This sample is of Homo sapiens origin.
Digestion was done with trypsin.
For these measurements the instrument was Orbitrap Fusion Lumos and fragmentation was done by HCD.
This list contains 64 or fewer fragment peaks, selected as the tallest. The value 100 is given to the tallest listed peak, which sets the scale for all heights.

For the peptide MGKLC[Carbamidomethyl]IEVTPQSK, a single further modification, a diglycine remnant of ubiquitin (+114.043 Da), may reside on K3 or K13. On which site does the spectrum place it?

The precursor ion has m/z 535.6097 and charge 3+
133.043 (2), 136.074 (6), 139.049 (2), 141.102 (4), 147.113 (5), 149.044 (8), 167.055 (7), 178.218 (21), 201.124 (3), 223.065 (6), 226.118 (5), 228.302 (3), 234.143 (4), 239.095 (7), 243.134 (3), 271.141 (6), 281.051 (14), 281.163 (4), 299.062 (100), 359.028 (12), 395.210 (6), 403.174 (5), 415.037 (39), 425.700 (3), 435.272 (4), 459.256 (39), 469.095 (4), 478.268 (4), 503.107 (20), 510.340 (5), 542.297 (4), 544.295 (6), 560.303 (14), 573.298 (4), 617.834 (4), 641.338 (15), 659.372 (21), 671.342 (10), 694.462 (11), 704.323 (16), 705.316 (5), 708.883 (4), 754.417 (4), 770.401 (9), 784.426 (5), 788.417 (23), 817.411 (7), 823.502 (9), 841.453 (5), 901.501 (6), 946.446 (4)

y4 at 459.256, y6 at 659.372 and y7 at 788.417 can be explained by K3 but not by K13. The location is K3: MGK[GG]LC[Carbamidomethyl]IEVTPQSK.

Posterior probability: 0.99
Fragment ions: 147.113 is y1, 234.143 is y2, 459.256 is y4, 560.303 is y5, 659.372 is y6, 788.417 is y7, 901.501 is y8, 708.883 is y11^2+, 544.295 is b4, 704.323 is b5, 817.411 is b6, 946.446 is b7, 542.297 is y5-H2O, 770.401 is y7-H2O, 133.043 is imm C(cam)